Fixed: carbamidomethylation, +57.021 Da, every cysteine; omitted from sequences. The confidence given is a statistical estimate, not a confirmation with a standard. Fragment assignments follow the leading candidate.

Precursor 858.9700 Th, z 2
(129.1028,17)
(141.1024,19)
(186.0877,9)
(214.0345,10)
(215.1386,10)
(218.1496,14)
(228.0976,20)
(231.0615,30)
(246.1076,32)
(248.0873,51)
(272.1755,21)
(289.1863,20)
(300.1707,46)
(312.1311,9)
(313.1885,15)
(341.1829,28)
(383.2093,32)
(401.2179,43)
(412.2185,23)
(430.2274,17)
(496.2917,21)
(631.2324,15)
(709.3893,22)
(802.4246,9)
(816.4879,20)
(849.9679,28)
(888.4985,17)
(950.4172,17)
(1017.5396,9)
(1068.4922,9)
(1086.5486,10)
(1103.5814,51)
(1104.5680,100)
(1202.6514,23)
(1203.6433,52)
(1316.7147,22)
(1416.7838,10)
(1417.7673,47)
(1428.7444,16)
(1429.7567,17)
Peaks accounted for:
ion	m/z
y10	1104.57
y11	1203.64
y13	1417.77
b2	300.17
b3	401.22
b3-H2O	383.21
p-H2O++	849.97
y13++	709.39
y12	1316.71
b4-H2O	496.29
a2	272.18
y3	289.19
y8	888.50
y1-H2O	129.10
b12 M+1	1429.76
b12	1428.74
y2	218.15
y10-H2O	1086.55
int(TL)	215.14
y9	1017.54
y14++	802.42
First choice: LWTLVSEQTRVN[Deamidated]AAK, 60%; else LWTLVSEQ[Deamidated]TRVNAAK, 35%
Protein match: Large ribosomal subunit protein uL15 (RPL27A, P46776)
Position in protein: 78-92
Organism: Homo sapiens

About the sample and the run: The sample was taken from Homo sapiens. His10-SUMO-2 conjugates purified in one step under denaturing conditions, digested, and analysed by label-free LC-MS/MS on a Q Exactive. Sample conditions: strain: U2OS; treatment: hydroxyurea; time: 2 h; extract: His10-SUMO-2 conjugate purification (denaturing). The proteins were cleaved with trypsin. Fragmentation by HCD.